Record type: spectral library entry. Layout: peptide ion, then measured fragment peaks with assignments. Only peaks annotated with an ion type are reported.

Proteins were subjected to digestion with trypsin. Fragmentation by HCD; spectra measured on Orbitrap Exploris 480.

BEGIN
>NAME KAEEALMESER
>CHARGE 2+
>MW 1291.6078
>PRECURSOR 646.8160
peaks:
101.11 <133> "a1"
102.06 <32> "E immonium"
175.12 <178> "y1"
182.13 <54> "b2-18"
183.11 <72> "b2-17"
200.14 <150> "b2"
201.09 <47> "int. AE"
301.19 <22> "a3"
311.17 <78> "b3-18"
312.16 <37> "b3-17"
329.18 <104> "b3"
330.13 <57> "int. AEE"
374.17 <20> "y3-17"
391.20 <152> "y3"
401.17 <31> "int. AEEA"
430.23 <28> "a4"
440.22 <37> "b4-18"
441.20 <23> "b4-17"
443.22 <25> "int. EEAL"
458.23 <66> "b4"
501.27 <22> "a5"
511.25 <26> "b5-18"
520.24 <138> "y4"
529.26 <75> "b5"
614.35 <33> "a6"
637.81 <136> "prec-18(2+)"
638.30 <326> "prec-17(2+)"
642.35 <86> "b6"
651.28 <404> "y5"
764.37 <375> "y6"
773.39 <51> "b7"
835.40 <494> "y7"
902.43 <29> "b8"
964.44 <443> "y8"
1075.48 <68> "y9-18"
1093.49 <779> "y9"
1146.51 <31> "y10-18"
1164.53 <1000> "y10"
END
ID confidence: 0.99

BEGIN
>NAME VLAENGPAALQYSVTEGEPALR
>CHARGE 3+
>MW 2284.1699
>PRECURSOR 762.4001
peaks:
101.07 <93> "Q immonium"
136.08 <1000> "Y immonium"
175.12 <181> "y1"
185.17 <81> "a2"
213.16 <69> "b2"
284.20 <71> "b3"
456.30 <301> "y4"
642.36 <409> "y6"
753.39 <86> "y7-18"
754.38 <75> "y7-17"
771.40 <174> "y7"
806.42 <79> "b9-17"
823.43 <141> "b9"
854.43 <522> "y8-18"
872.45 <619> "y8"
936.52 <95> "b10"
971.52 <174> "y9"
1064.58 <127> "b11"
1221.62 <118> "y11"
1349.70 <110> "y12"
END
ID confidence: 0.99

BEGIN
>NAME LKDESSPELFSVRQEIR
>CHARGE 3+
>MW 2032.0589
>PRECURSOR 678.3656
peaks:
102.06 <24> "E immonium"
120.08 <14> "F immonium"
175.12 <67> "y1"
225.16 <26> "b2-17"
227.10 <15> "int. PE"
242.19 <102> "b2"
245.08 <13> "int. DE"
272.13 <42> "int. SSP"
288.21 <140> "y2"
357.22 <49> "b3"
468.25 <22> "b4-18"
574.34 <48> "y9(2+)"
640.67 <255> "y16(3+)"
687.39 <127> "y11(2+)"
730.90 <71> "y12(2+)"
731.40 <105> "y12(2+)+i"
774.42 <266> "y13(2+)"
829.94 <25> "y14-18(2+)"
830.43 <35> "y14-17(2+)"
838.94 <230> "y14(2+)"
839.44 <269> "y14(2+)+i"
870.48 <22> "y7-17"
873.45 <14> "b15(2+)"
887.45 <42> "y15-18(2+)"
887.95 <55> "y15-17(2+)"
896.45 <1000> "y15(2+)"
960.50 <53> "y16(2+)"
1017.57 <16> "y8-17"
1356.72 <18> "y11-17"
END
ID confidence: 0.99

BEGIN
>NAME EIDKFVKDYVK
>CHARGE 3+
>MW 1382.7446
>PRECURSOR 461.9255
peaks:
102.06 <138> "a1"
120.08 <143> "F immonium"
129.10 <1000> "y1-18"
130.09 <412> "y1-17"
136.08 <128> "Y immonium"
147.11 <449> "y1"
215.14 <423> "a2"
225.13 <69> "b2-18"
244.13 <162> "int. DK"
246.18 <115> "y2"
251.11 <91> "int. DY-28"
279.10 <116> "int. DY"
326.69 <81> "y5(2+)"
407.19 <64> "int. KDY"
409.25 <140> "y3"
449.76 <84> "y7(2+)"
455.92 <958> "prec-18(3+)"
468.25 <65> "b4-18"
479.26 <159> "b8-18(2+)"
506.27 <133> "y4-18"
513.81 <165> "y8(2+)"
524.27 <348> "y4"
560.79 <124> "b9-18(2+)"
571.32 <337> "y9(2+)"
615.32 <349> "b5-18"
652.37 <290> "y5"
714.39 <170> "b6-18"
751.44 <121> "y6"
898.50 <165> "y7"
END
ID confidence: 0.99

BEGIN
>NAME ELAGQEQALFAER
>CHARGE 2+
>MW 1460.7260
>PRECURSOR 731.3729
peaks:
101.07 <176> "Q immonium"
120.08 <247> "F immonium"
175.12 <391> "y1"
215.14 <795> "a2"
243.14 <359> "b2"
257.13 <153> "int. AGQ"
296.16 <232> "b3-18"
304.16 <252> "y2"
375.20 <317> "y3"
522.27 <617> "y4"
610.30 <193> "y11(2+)"
635.35 <350> "y5"
706.39 <607> "y6"
817.43 <195> "y7-17"
834.45 <651> "y7"
945.48 <250> "y8-18"
963.50 <880> "y8"
1148.56 <1000> "y10"
1219.62 <520> "y11"
END
ID confidence: 0.99

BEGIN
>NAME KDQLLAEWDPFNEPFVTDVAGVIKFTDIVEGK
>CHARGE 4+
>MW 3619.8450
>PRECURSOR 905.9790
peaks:
120.08 <118> "F immonium"
129.10 <132> "y1-18"
159.09 <182> "W immonium"
204.14 <145> "y2"
217.14 <253> "int. PF-28"
244.09 <102> "int. DQ"
245.13 <245> "int. PF"
302.12 <81> "int. WD"
315.17 <77> "y3-18"
333.18 <142> "y3"
344.20 <72> "a3"
359.17 <148> "int. PFN"
432.25 <59> "y4"
485.27 <115> "b4"
488.22 <259> "int. PFNE"
502.20 <56> "int. AEWD"
545.33 <75> "y5"
560.27 <84> "int. PFVTD"
598.36 <218> "b5"
660.35 <59> "y6"
669.40 <253> "b6"
679.05 <266> "y19(3+)"
761.41 <54> "y7"
793.88 <122> "b13(2+)"
798.44 <233> "b7"
841.45 <184> "y23(3+)"
846.47 <248> "y16(2+)"
846.97 <304> "y16(2+)+i"
896.00 <192> "y17(2+)"
908.48 <94> "y8"
969.53 <153> "y18(2+)"
984.52 <123> "b8"
1018.07 <1000> "y19(2+)"
1036.57 <119> "y9"
1073.59 <61> "y20-18(2+)"
1074.09 <99> "y20-17(2+)"
1082.57 <116> "y20(2+)"
1099.55 <580> "b9"
1139.62 <133> "y21(2+)"
1140.11 <278> "y21(2+)+i"
1149.65 <137> "y10"
1253.16 <54> "y23-17(2+)"
1261.67 <92> "y23(2+)"
1262.18 <176> "y23(2+)+i"
1305.74 <93> "y12"
1343.69 <93> "b11"
1376.78 <82> "y13"
1586.75 <66> "b13"
1587.76 <89> "b13+i"
1691.93 <59> "y16"
END
ID confidence: 0.99